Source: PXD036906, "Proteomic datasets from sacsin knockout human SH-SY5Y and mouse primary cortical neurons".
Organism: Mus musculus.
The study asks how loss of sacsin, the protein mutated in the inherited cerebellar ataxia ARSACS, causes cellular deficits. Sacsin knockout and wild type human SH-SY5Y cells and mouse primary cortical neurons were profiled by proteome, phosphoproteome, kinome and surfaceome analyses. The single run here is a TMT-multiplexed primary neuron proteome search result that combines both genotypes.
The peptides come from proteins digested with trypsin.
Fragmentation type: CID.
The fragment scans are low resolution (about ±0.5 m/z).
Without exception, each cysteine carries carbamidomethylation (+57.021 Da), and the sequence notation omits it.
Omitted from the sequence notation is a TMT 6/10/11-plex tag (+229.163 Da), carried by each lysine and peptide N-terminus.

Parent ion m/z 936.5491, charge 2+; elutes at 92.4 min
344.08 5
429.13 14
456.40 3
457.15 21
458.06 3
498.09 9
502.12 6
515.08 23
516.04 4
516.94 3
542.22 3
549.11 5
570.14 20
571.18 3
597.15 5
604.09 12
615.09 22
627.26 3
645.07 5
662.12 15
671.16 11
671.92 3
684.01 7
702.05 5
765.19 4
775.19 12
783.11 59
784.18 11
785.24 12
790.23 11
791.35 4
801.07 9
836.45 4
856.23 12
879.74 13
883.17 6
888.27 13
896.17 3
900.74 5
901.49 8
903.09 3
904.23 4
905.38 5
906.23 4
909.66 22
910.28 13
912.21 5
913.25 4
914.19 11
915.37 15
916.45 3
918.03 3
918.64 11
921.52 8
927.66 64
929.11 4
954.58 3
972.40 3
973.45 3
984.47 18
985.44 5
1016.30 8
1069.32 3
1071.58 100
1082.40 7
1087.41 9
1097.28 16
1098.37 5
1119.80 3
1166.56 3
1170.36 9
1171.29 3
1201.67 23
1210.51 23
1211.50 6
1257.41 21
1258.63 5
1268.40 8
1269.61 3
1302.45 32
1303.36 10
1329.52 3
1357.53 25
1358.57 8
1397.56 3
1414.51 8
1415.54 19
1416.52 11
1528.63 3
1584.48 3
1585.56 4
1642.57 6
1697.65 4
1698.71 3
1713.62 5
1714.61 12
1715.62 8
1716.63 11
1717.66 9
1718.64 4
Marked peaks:
344.08	b2
429.13	a3
457.15	b3
458.06	y4
498.09	y5-NH3
515.08	y5
516.04	y5 isotope
542.22	a4
570.14	b4
571.18	b4 isotope
645.07	y6-NH3
662.12	y6
671.16	b5
775.19	y7
785.24	b6
856.23	b7
888.27	y8
927.66	precursor-H2O++
984.47	b8
985.44	b8 isotope
1016.30	y9
1087.41	y10
1097.28	b9
1098.37	b9 isotope
1210.51	b10
1211.50	b10 isotope
1302.45	y12
1303.36	y12 isotope
1357.53	b11
1358.57	b11 isotope
1414.51	b12
1415.54	y13
1416.52	y13 isotope
1528.63	y14
1697.65	b15
1698.71	b15 isotope
Potential peptides:
  GGLLTNAQLLFGPSVR (0.99)
Monoisotopic mass: 1871.0832 Da | Error: +0.3 ppm | Matched intensity: 44% | Bond coverage: 12 of 15 | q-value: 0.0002 | Precursor neutral mass: 1871.084 Da